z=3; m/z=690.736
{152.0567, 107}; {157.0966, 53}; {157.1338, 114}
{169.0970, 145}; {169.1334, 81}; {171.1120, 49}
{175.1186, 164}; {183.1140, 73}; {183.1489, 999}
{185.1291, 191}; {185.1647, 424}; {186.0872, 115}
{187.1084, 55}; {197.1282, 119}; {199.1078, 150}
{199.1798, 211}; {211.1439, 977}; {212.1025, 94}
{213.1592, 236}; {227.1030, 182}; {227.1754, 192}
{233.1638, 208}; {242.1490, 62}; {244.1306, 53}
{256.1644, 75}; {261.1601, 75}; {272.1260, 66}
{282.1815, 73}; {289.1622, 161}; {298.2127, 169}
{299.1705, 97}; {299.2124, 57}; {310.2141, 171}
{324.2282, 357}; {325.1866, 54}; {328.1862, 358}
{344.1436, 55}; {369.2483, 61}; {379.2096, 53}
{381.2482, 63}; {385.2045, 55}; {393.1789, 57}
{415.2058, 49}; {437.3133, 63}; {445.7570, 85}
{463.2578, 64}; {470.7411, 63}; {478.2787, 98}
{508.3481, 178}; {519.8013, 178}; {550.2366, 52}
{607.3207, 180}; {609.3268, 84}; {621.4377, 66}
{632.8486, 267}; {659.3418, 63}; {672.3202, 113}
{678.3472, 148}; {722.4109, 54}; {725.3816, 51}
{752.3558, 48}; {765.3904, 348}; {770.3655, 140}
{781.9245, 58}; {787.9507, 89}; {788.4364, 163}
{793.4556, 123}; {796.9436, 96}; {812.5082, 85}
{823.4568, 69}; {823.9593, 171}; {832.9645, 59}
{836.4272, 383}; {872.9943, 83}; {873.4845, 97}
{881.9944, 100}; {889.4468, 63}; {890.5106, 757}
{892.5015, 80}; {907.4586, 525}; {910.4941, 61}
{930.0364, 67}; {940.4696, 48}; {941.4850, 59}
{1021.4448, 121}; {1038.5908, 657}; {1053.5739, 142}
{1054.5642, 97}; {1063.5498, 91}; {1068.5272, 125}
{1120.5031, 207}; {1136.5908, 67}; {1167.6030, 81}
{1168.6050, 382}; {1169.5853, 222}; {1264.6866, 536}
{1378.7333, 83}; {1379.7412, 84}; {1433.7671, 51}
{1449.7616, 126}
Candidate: PIILALANPEPEIRPEVAK, probability 99%
PTMs: none; Share of listed intensity explained: 33%; Cleavages seen: 9 of 18; Source protein: NADP-dependent fused malic enzyme oxidoreductase phosphotransacetylase (maeB, Q1LQ12); Position in protein: 296-314; Taxon: Cupriavidus metallidurans; Neutral mass: 2069.186 Da; Stretches of unproven order: P1-I2, P9-E10, P11-E12, I13-K19
Peak assignments: 183.1489 a2+, 211.1439 b2+, 256.1644 internal ALA, 298.2127 internal ILA, 299.1705 internal LAN, 324.2282 b3+, 369.2483 internal LALA, 437.3133 b4+, 508.3481 b5+, 519.8013 y9++, 621.4377 b6+, 632.8486 y11++, 725.3816 y13++, 781.9245 y14++, 812.5082 y7+, 1038.5908 y9+, 1264.6866 y11+, 1378.7333 y12+, 1379.7412 y12+ iso1, 1449.7616 y13+

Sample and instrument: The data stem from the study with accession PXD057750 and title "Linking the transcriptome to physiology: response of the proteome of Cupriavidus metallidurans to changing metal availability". Derived from Cupriavidus metallidurans CH34. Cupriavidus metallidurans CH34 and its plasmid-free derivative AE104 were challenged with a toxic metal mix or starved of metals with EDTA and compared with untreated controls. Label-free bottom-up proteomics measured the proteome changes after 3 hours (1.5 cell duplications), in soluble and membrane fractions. Sample details: medium: Tris-buffered mineral salt medium with sodium gluconate. Cleavage enzyme: trypsin. MS/MS on Orbitrap Exploris 480, fragmentation by HCD.